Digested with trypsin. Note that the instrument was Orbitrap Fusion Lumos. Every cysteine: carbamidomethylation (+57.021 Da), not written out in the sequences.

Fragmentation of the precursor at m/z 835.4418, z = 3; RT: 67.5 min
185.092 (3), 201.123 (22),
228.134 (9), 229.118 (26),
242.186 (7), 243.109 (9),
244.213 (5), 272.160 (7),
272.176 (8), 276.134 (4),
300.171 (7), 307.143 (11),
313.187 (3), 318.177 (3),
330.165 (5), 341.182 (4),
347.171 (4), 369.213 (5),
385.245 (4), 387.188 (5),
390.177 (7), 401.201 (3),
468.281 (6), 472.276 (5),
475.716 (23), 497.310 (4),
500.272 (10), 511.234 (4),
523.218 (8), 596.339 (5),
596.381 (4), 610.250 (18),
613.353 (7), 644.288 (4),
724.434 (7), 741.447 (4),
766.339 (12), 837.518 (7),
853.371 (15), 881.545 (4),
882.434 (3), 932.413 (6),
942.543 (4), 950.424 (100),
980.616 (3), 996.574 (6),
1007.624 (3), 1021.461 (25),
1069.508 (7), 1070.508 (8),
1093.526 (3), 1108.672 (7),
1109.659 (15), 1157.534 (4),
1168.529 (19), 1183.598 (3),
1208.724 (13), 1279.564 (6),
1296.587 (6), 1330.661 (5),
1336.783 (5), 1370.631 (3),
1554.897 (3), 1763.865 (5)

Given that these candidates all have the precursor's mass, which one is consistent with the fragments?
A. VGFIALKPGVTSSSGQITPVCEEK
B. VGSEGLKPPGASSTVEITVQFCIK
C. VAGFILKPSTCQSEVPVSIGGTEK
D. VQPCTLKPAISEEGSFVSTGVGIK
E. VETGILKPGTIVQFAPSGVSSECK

VETGILKPGTIVQFAPSGVSSECK, choice E.

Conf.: confident, 99%
Peaks accounted for: internal-PS = 185.092, a2 = 201.123, internal-VQ = 228.134, b2 = 229.118, internal-LK = 242.186, internal-TGI = 272.160, internal-QF = 276.134, y2 = 307.143, b3 = 330.165, internal-PSGV = 341.182, internal-QFA = 347.171, internal-PGTI = 369.213, internal-TGIL = 385.245, b4 = 387.188, internal-ETGI = 401.201, internal-PGTIV = 468.281, a5 = 472.276, y9²⁺ = 475.716, b5 = 500.272, y10²⁺ = 511.234, y4 = 523.218, internal-PGTIVQ = 596.339, y5 = 610.250, b6 = 613.353, b7 = 741.447, y7 = 766.339, y8 = 853.371, y17²⁺ = 882.434, y9-H2O = 932.413, y9 = 950.424, b10 = 996.574, y10 = 1021.461, b11 = 1109.659, y11 = 1168.529, b12 = 1208.724, y12-NH3 = 1279.564, y12 = 1296.587, b13 = 1336.783, b15 = 1554.897, y17 = 1763.865